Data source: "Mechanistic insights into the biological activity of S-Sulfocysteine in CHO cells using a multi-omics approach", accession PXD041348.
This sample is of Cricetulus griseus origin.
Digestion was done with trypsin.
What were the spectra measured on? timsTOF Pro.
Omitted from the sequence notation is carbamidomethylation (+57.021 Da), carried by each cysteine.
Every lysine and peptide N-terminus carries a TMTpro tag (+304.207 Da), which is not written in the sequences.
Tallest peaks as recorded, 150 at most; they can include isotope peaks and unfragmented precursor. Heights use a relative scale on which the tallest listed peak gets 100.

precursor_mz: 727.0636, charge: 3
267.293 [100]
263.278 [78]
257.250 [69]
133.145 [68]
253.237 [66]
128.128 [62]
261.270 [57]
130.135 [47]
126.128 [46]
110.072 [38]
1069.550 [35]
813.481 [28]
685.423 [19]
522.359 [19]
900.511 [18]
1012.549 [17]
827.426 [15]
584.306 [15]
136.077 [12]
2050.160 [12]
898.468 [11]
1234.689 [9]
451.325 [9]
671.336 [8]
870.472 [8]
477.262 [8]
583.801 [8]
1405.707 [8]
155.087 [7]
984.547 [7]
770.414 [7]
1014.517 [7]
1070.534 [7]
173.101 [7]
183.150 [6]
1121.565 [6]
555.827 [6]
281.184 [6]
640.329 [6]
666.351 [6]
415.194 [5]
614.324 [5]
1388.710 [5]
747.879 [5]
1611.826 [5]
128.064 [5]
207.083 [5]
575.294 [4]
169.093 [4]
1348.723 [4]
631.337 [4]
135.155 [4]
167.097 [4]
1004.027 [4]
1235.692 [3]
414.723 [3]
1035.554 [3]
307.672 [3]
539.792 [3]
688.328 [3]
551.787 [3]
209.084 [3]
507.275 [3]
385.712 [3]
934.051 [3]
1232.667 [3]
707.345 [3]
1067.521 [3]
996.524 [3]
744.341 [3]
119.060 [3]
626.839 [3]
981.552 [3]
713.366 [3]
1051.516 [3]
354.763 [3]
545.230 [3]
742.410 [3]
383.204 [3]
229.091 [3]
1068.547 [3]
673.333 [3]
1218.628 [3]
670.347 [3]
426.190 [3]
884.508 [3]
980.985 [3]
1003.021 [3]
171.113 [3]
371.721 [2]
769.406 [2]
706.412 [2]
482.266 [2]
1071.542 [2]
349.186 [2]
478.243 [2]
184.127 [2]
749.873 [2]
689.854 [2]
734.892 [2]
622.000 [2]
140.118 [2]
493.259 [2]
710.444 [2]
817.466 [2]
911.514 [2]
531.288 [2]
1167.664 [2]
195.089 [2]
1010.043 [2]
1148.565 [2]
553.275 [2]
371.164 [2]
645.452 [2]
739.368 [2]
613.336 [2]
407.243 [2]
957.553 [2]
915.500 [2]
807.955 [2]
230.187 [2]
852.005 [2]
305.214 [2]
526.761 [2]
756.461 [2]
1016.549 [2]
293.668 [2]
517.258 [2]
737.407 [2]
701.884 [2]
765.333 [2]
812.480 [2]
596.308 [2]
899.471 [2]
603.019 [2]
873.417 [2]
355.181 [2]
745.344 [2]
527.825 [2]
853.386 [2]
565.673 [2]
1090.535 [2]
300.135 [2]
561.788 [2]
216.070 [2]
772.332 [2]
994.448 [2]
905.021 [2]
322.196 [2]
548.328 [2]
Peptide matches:
1) GDHGVGANGPLSGAYAK (very strong, 99%)
Modifications: only the fixed ones; Chemical formula: C83[13C]14H153N23[15N]4O29; Precursor error: +0.5 ppm; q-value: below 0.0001; Observed mass: 2178.169 Da; Order taken from the database: G1-D2
Peak labels: 133.145 is reporter, 128.128 is reporter, 130.135 is reporter, 126.128 is reporter, 110.072 is H immonium, 1069.550 is b9, 813.481 is y5, 685.423 is y3, 522.359 is y2, 900.511 is y6, 827.426 is b6, 136.077 is Y immonium, 898.468 is b7, 451.325 is y1, 671.336 is b4, 870.472 is a7, 477.262 is b2, 583.801 is b10^2+, 1405.707 is b13-18, 770.414 is b5, 555.827 is y8^2+, 640.329 is b11^2+, 614.324 is b3, 747.879 is b14^2+, 575.294 is b10-17^2+, 631.337 is b11-18^2+, 135.155 is reporter, 385.712 is b5^2+, 1051.516 is b9-18, 1167.664 is y9, 1148.565 is b10-18, 739.368 is b14-17^2+, 407.243 is y5^2+, 305.214 is whole tag, 526.761 is b9-17^2+, 756.461 is y4, 596.308 is b3-18, 899.471 is b7 13C